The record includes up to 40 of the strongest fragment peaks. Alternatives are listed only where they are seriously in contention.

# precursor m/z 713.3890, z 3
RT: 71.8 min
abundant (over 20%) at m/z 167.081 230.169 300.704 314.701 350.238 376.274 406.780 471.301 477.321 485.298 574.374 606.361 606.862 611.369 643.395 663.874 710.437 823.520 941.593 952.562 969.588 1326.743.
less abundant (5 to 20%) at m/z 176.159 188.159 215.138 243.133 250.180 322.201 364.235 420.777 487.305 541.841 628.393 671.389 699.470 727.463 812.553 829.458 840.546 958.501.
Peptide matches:
- [+229.1629]-LREVIEIEDAS[+79.9663]PTK[+229.1629] (0.99)
PTMs: a TMT 6/10/11-plex tag on the N-terminus, phosphorylation on S11 and a TMT 6/10/11-plex tag on K14
Formula: C85[13C]8H159N20[15N]2O32P
Precursor mass error: +0.7 ppm
Explained intensity: 83%
Species: Homo sapiens
Interpreted peaks: 215.138 internal IE-CO; 230.169 cleaved tag; 243.133 internal IE; 250.180 b2++; 314.701 b3++; 322.201 y4-H3PO4++; 364.235 b4++; 376.274 y1+; 420.777 b5++; 477.321 y2+; 485.298 b6++; 541.841 b7++; 574.374 y3+; 606.361 b8++; 606.862 b8++ isotope; 611.369 b3-NH3+; 628.393 b3+; 643.395 y4-H3PO4+; 663.874 b9++; 699.470 a4+; 710.437 b4-NH3+; 727.463 b4+; 812.553 a5+; 823.520 b5-NH3+; 829.458 y6-H3PO4+; 840.546 b5+; 941.593 a6+; 952.562 b6-NH3+; 958.501 y7-H3PO4+; 969.588 b6+; 1326.743 b9+

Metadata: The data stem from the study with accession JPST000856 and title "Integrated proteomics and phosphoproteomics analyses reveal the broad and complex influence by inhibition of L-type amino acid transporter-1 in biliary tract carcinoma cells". Sample: Homo sapiens. Conditions of this sample: strain: KKU-100; material: biliary tract cancer cells; extract: IMAC phosphopeptide enrichment. Enzymatic digestion was performed using trypsin. The instrument in this experiment was Q Exactive.